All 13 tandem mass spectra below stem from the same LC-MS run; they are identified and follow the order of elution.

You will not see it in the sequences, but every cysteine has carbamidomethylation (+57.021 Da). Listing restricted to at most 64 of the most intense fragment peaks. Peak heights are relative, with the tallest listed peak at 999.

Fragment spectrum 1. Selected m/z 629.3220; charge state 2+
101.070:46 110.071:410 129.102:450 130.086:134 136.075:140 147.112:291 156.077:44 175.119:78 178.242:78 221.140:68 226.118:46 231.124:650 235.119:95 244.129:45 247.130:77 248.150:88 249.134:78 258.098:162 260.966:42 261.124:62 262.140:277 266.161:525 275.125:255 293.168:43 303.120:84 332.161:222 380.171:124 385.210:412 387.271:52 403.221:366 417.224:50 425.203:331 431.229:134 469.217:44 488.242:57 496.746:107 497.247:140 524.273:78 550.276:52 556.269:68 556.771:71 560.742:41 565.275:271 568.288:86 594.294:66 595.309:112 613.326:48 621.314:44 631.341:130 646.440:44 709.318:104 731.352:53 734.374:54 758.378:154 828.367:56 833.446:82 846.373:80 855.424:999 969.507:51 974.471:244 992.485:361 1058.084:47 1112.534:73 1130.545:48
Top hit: KHHPYAVYDK (0.99)
Observed mass: 1256.629 Da
Annotated peaks: 110.071 is immonium H, 129.102 is y1-H2O+, 130.086 is y1-NH3+, 136.075 is immonium Y, 147.112 is y1+, 235.119 is int HP, 244.129 is y2-H2O+, 247.130 is int HH-CO, 248.150 is b2-H2O+, 249.134 is b2-NH3+, 261.124 is int PY, 262.140 is y2+, 266.161 is b2+, 275.125 is int HH, 332.161 is int PYA, 385.210 is b3-H2O+, 403.221 is b3+, 417.224 is b7++, 425.203 is y3+, 431.229 is int PYAV, 469.217 is int HPYA, 496.746 is y8++, 524.273 is y4+, 556.269 is b9++, 556.771 is b9++ iso1, 565.275 is y9++, 594.294 is int PYAVY, 595.309 is y5+, 709.318 is int PYAVYD, 734.374 is b6+, 758.378 is y6+, 833.446 is b7+, 855.424 is y7+, 974.471 is y8-H2O+, 992.485 is y8+

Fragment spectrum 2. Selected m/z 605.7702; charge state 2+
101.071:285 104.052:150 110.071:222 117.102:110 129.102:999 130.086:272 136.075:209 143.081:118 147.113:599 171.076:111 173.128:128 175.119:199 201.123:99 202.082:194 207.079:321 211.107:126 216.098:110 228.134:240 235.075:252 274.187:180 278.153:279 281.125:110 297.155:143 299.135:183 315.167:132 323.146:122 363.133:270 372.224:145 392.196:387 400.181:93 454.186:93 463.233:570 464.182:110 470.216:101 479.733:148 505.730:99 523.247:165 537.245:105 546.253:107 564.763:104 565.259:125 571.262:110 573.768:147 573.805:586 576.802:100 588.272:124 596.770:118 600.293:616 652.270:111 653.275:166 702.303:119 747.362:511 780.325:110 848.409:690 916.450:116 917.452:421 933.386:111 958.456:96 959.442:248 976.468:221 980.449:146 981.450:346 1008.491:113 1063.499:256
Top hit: M[+15.9949]SQTFHANMK (0.99)
Observed mass: 1209.526 Da
Annotated peaks: 101.071 is immonium Q, 104.052 is immonium M, 110.071 is immonium H, 129.102 is y1-H2O+, 130.086 is y1-NH3+, 147.113 is y1+, 171.076 is b2-CH4SO+, 207.079 is a2+, 216.098 is int SQ, 235.075 is b2+, 278.153 is y2+, 299.135 is b3-CH4SO+, 323.146 is int HAN, 363.133 is b3+, 392.196 is y3+, 400.181 is b4-CH4SO+, 454.186 is int HANM, 463.233 is y4+, 464.182 is b4+, 470.216 is int FHAN, 479.733 is y8-H2O++, 523.247 is y9-H2O++, 573.768 is p-CH4SO++, 596.770 is p-H2O++, 600.293 is y5+, 747.362 is y6+, 848.409 is y7+, 933.386 is b8+, 958.456 is y8-H2O+, 959.442 is y8-NH3+, 976.468 is y8+, 1063.499 is y9+
Looks chimeric with: VQSLQGSDM[+15.9949]AR [z=2] - 175.119 is y1+, 228.134 is b2+, 315.167 is b3+, 652.270 is y6+, 780.325 is y7+, 980.449 is y9+

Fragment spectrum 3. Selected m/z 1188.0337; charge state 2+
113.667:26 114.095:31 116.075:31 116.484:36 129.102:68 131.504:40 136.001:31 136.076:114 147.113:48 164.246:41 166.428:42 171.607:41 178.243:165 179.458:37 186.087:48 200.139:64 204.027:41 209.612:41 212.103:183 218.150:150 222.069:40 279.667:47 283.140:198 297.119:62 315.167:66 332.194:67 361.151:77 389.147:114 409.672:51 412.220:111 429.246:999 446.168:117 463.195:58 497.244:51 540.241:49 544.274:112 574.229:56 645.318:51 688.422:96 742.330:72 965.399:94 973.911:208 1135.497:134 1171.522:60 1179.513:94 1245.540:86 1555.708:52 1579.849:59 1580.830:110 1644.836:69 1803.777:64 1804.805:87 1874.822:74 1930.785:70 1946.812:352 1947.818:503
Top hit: [-17.0265]-QGGYGQQGGYRPHNANYDPNAK (0.90)
Observed mass: 2374.053 Da
Annotated peaks: 129.102 is y1-H2O+, 136.076 is immonium Y, 147.113 is y1+, 186.087 is int GQ, 200.139 is y2-H2O+, 212.103 is int PN, 218.150 is y2+, 283.140 is int PNA, 315.167 is y3-NH3+, 332.194 is y3+, 361.151 is a4+, 389.147 is b4+, 412.220 is y4-NH3+, 429.246 is y4+, 446.168 is b5+, 463.195 is int NANY, 544.274 is y5+, 574.229 is b6+, 742.330 is b14++, 965.399 is b18-NH3++, 973.911 is b18++, 1135.497 is b11+, 1179.513 is p-NH3++, 1946.812 is b18+, 1947.818 is b18+ iso1

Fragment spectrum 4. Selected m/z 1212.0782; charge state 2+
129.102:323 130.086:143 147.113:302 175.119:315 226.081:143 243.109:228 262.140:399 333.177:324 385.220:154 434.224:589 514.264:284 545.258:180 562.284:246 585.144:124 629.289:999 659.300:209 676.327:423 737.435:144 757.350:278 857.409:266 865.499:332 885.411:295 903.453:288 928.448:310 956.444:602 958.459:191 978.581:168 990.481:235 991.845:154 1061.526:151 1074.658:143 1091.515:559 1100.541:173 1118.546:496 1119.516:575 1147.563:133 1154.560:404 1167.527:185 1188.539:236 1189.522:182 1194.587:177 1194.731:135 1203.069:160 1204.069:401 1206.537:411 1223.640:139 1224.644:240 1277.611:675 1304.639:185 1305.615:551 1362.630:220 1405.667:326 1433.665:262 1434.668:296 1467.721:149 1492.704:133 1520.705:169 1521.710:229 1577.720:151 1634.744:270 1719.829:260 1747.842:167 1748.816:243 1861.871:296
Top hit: DIREDQGAAYSVGASGGLNQTADK (0.99)
Observed mass: 2422.142 Da
Annotated peaks: 129.102 is y1-H2O+, 130.086 is y1-NH3+, 147.113 is y1+, 243.109 is int NQ, 262.140 is y2+, 333.177 is y3+, 385.220 is b3+, 434.224 is y4+, 514.264 is b4+, 545.258 is y5-NH3+, 562.284 is y5+, 629.289 is b5+, 659.300 is y6-NH3+, 676.327 is y6+, 757.350 is b6+, 857.409 is a8+, 885.411 is b8+, 903.453 is y9+, 928.448 is a9+, 956.444 is b9+, 990.481 is y10+, 1061.526 is y11+, 1091.515 is a10+, 1100.541 is y12-H2O+, 1118.546 is y12+, 1119.516 is b10+, 1154.560 is y23++, 1188.539 is b11-H2O+, 1189.522 is b11-NH3+, 1203.069 is p-H2O++, 1206.537 is b11+, 1277.611 is a12+, 1304.639 is y14+, 1305.615 is b12+, 1362.630 is b13+, 1405.667 is a14+, 1433.665 is b14+, 1434.668 is b14+ iso1, 1467.721 is y15+, 1492.704 is a15+, 1520.705 is b15+, 1521.710 is y16-NH3+, 1577.720 is b16+, 1634.744 is b17+, 1719.829 is a18+, 1747.842 is b18+, 1861.871 is b19+

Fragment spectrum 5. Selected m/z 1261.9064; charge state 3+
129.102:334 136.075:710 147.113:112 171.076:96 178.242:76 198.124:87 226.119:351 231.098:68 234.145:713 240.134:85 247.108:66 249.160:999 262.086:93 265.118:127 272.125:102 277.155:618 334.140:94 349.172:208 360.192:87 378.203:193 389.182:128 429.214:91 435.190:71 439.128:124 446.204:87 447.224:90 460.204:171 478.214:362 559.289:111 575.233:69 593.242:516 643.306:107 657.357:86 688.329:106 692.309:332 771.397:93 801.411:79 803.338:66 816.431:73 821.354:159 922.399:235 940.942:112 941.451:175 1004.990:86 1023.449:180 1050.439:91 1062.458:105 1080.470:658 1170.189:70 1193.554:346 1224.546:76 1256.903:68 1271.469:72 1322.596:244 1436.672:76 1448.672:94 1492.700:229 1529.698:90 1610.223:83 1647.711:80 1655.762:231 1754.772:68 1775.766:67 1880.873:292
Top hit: IYTSTCYDENGKDVEKPQYGLELGTTEVDEDSK (0.99)
Observed mass: 3782.697 Da
Annotated peaks: 129.102 is y1-H2O+, 136.075 is immonium Y, 147.113 is y1+, 198.124 is int PQ-CO, 226.119 is int PQ, 231.098 is y4-NH3++, 234.145 is y2+, 247.108 is int YT-H2O, 249.160 is a2+, 262.086 is int TC, 265.118 is int YT, 277.155 is b2+, 349.172 is y3+, 360.192 is b3-H2O+, 378.203 is b3+, 389.182 is int PQY, 439.128 is int CYD, 446.204 is int PQYG, 447.224 is b4-H2O+, 460.204 is y4-H2O+, 478.214 is y4+, 559.289 is int PQYGL, 575.233 is y5-H2O+, 593.242 is y5+, 688.329 is int PQYGLE, 692.309 is y6+, 803.338 is y7-H2O+, 821.354 is y7+, 922.399 is y8+, 940.942 is y17++, 941.451 is y17++ iso1, 1004.990 is y18++, 1023.449 is y9+, 1062.458 is y10-H2O+, 1080.470 is y10+, 1193.554 is y11+, 1322.596 is y12+, 1492.700 is y14+, 1529.698 is y27++, 1655.762 is y15+, 1880.873 is y17+

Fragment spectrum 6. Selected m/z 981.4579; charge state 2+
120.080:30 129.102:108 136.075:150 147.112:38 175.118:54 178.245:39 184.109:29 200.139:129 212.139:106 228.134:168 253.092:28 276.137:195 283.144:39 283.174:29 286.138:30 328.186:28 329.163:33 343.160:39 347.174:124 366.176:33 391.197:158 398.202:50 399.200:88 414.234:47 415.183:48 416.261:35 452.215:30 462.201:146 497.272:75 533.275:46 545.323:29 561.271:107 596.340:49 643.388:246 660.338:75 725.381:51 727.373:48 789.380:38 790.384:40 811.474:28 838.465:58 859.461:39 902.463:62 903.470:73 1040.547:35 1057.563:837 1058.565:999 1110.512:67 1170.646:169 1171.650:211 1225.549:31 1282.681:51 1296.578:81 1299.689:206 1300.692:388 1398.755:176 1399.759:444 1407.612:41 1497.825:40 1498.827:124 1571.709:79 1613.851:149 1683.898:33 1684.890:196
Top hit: NLYFQADGYYNTIHDK (0.90)
Observed mass: 1960.901 Da
Annotated peaks: 120.080 is immonium F, 129.102 is y1-H2O+, 136.075 is immonium Y, 147.112 is y1+, 200.139 is a2+, 228.134 is b2+, 391.197 is b3+, 399.200 is y3+, 727.373 is y6+, 1110.512 is y9+, 1225.549 is y10+, 1296.578 is y11+, 1407.612 is y12-NH3+, 1571.709 is y13+
Looks chimeric with: M[+15.9949]KADVVEIPTTDVQLGAR [z=2] - 175.118 is y1+, 276.137 is b2+, 347.174 is b3+, 416.261 is y4+, 462.201 is b4+, 561.271 is b5+, 643.388 is y6+, 660.338 is b6+, 789.380 is b7+, 859.461 is y8+, 902.463 is b8+, 1057.563 is y10+, 1170.646 is y11+, 1299.689 is y12+, 1398.755 is y13+, 1497.825 is y14+, 1683.898 is y16+

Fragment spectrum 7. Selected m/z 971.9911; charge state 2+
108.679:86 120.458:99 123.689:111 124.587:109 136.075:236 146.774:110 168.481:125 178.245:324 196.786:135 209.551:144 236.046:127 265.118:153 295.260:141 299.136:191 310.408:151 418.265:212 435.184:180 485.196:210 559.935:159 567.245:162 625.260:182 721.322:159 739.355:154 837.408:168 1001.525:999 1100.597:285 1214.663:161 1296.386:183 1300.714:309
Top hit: YTNTYSIVPSDNAVATVK (0.90)
Protein: SusC/RagA family protein (CUB97_06180, A0A2M8M9J5) | Observed mass: 1941.968 Da
Annotated peaks: 136.075 is immonium Y, 265.118 is b2+, 418.265 is y4+, 485.196 is int PSDNA, 625.260 is b5-H2O+, 1001.525 is y10+, 1100.597 is y11+, 1300.714 is y13+

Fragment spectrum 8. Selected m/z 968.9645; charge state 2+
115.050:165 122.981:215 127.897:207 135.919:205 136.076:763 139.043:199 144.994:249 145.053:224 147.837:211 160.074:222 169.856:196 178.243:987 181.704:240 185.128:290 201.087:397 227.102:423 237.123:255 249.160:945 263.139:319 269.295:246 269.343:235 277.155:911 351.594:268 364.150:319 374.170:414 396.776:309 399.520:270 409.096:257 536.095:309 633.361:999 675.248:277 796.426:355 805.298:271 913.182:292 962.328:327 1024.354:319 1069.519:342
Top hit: YLAEYVESADYPEFIK (0.90)
Observed mass: 1935.914 Da
Annotated peaks: 136.076 is immonium Y, 249.160 is a2+, 277.155 is b2+, 364.150 is int AEY, 374.170 is int PEF, 633.361 is y5+, 796.426 is y6+, 1069.519 is y9+

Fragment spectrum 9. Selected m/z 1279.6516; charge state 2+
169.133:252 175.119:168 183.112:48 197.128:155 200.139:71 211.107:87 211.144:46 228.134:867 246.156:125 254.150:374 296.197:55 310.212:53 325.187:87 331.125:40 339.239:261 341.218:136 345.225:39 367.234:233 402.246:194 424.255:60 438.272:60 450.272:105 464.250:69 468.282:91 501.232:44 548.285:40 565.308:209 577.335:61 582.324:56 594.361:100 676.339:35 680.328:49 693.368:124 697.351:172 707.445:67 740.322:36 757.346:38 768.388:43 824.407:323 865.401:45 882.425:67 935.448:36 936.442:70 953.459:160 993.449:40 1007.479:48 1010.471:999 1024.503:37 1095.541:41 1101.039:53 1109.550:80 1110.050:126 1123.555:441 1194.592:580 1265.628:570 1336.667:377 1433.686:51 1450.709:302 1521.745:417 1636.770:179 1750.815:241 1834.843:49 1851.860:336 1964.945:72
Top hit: LNIPVGLTNDANAAAIGEMQYGVAR (0.99)
Protein: Glucokinase (CTM62_00210, A0A2D3L8G6) | Observed mass: 2557.289 Da
Annotated peaks: 169.133 is int PV-CO, 175.119 is y1+, 197.128 is int PV, 200.139 is a2+, 211.107 is b2-NH3+, 211.144 is int IP, 228.134 is b2+, 246.156 is y2+, 254.150 is int PVG, 310.212 is int IPV, 325.187 is int NIP, 331.125 is int TND, 341.218 is b3+, 345.225 is y3+, 367.234 is int IPVG, 402.246 is y4+, 424.255 is int NIPV, 438.272 is b4+, 468.282 is int PVGLT, 548.285 is y5-NH3+, 565.308 is y5+, 577.335 is b6-NH3+, 582.324 is int PVGLTN, 594.361 is b6+, 676.339 is y6-NH3+, 693.368 is y6+, 707.445 is b7+, 824.407 is y7+, 935.448 is y8-H2O+, 953.459 is y8+, 993.449 is y9-NH3+, 1010.471 is y9+, 1101.039 is y22-NH3++, 1109.550 is y22++, 1110.050 is y22++ iso1, 1123.555 is y10+, 1194.592 is y11+, 1265.628 is y12+, 1336.667 is y13+, 1433.686 is y14-NH3+, 1450.709 is y14+, 1521.745 is y15+, 1636.770 is y16+, 1750.815 is y17+, 1834.843 is y18-NH3+, 1851.860 is y18+, 1964.945 is y19+

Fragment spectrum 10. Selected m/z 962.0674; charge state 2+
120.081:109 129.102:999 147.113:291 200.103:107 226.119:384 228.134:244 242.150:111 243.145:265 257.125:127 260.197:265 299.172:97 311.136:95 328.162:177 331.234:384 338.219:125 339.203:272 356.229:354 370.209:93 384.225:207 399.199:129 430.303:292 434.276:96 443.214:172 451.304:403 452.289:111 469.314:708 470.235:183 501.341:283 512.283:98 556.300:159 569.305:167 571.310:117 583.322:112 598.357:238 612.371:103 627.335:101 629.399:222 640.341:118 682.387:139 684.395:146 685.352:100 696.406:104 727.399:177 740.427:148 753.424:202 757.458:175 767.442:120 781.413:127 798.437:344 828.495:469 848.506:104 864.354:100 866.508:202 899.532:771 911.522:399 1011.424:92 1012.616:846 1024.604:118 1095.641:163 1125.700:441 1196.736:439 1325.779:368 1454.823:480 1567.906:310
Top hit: LNKLEEAILAAQQAVALK (0.99)
Observed mass: 1922.120 Da
Annotated peaks: 129.102 is y1-H2O+, 147.113 is y1+, 200.103 is int AQ, 228.134 is b2+, 242.150 is int AVA, 243.145 is int NK, 257.125 is int QQ, 260.197 is y2+, 299.172 is int QAV, 328.162 is int AQQ, 331.234 is y3+, 338.219 is b3-H2O+, 339.203 is b3-NH3+, 356.229 is b3+, 370.209 is int QAVA, 384.225 is int LAAQ, 399.199 is int AAQQ, 430.303 is y4+, 443.214 is int LEEA, 451.304 is b4-H2O+, 452.289 is b4-NH3+, 469.314 is b4+, 501.341 is y5+, 598.357 is b5+, 612.371 is y6-NH3+, 629.399 is y6+, 727.399 is b6+, 740.427 is y7-NH3+, 757.458 is y7+, 781.413 is b7-NH3+, 798.437 is b7+, 828.495 is y8+, 848.506 is y16++, 899.532 is y9+, 911.522 is b8+, 1012.616 is y10+, 1024.604 is b9+, 1095.641 is b10+, 1125.700 is y11+, 1196.736 is y12+, 1325.779 is y13+, 1454.823 is y14+, 1567.906 is y15+

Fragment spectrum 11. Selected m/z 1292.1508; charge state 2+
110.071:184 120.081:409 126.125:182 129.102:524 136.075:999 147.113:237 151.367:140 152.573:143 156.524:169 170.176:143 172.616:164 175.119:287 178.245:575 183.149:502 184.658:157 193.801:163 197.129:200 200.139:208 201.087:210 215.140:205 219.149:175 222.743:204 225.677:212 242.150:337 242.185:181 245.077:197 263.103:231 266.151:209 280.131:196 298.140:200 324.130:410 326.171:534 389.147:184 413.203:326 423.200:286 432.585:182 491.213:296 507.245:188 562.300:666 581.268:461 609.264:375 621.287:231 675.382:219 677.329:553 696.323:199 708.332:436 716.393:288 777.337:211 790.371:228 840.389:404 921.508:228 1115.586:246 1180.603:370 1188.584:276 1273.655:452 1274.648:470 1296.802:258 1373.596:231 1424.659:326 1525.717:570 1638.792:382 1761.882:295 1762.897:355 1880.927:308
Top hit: FVDEVLNKITEDNLIYPFREE (0.90)
Observed mass: 2582.287 Da
Annotated peaks: 120.081 is immonium F, 136.075 is immonium Y, 219.149 is a2+, 491.213 is b4+, 677.329 is y5+, 840.389 is y6+, 1180.603 is y9+, 1424.659 is y11+, 1525.717 is y12+, 1638.792 is y13+, 1880.927 is y15+

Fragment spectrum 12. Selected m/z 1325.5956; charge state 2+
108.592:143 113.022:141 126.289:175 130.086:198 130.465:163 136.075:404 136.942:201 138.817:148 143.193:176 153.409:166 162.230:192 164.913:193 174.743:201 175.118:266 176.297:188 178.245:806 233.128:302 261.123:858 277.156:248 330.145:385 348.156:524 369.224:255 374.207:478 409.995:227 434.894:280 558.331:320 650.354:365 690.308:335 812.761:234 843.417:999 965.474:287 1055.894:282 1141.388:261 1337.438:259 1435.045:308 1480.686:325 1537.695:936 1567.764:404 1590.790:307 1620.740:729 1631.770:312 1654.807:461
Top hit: YPSYVQDIM[+15.9949]GPMFFDYGFGPFR (0.90)
Protein: Urocanate hydratase (hutU, A0A2A6EE48) | Observed mass: 2649.177 Da
Annotated peaks: 136.075 is immonium Y, 175.118 is y1+, 233.128 is a2+, 261.123 is b2+, 330.145 is b3-H2O+, 348.156 is b3+, 690.308 is int PSYVQD, 843.417 is y7+, 1480.686 is y12+, 1537.695 is y13+, 1620.740 is y14-CH4SO+

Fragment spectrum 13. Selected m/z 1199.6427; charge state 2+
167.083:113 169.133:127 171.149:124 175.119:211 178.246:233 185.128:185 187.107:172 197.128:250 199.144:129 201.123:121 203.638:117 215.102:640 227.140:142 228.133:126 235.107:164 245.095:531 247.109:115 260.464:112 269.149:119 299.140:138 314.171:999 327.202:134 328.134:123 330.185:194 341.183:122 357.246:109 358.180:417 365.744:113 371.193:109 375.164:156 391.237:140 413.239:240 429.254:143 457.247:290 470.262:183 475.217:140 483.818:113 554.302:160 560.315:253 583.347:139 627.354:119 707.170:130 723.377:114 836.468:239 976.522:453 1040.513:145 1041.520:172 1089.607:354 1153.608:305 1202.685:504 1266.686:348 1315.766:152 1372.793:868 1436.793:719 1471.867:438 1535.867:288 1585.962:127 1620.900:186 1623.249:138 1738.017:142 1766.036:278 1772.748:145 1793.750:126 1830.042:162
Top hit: ALSFSPM[+15.9949]IVGIILGM[+15.9949]LYANSLR (0.90)
Observed mass: 2397.271 Da
Annotated peaks: 175.119 is y1+, 185.128 is b2+, 560.315 is y5+, 723.377 is y6+, 836.468 is y7+, 976.522 is y9-CH4SO+, 1040.513 is y9+, 1041.520 is y9+ iso1, 1089.607 is y10-CH4SO+, 1153.608 is y10+, 1202.685 is y11-CH4SO+, 1266.686 is y11+, 1315.766 is y12-CH4SO+, 1372.793 is y13-CH4SO+, 1436.793 is y13+, 1471.867 is y14-CH4SO+, 1535.867 is y14+

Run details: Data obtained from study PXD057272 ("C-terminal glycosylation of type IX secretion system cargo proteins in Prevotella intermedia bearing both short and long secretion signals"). organism=Prevotella intermedia ATCC 25611 = DSM 20706. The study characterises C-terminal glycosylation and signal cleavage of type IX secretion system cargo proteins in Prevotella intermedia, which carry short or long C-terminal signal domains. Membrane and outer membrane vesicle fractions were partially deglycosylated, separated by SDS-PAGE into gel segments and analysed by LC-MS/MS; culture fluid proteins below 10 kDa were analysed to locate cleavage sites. Proteins were cut into peptides with trypsin. Source instrument: Orbitrap Fusion Lumos.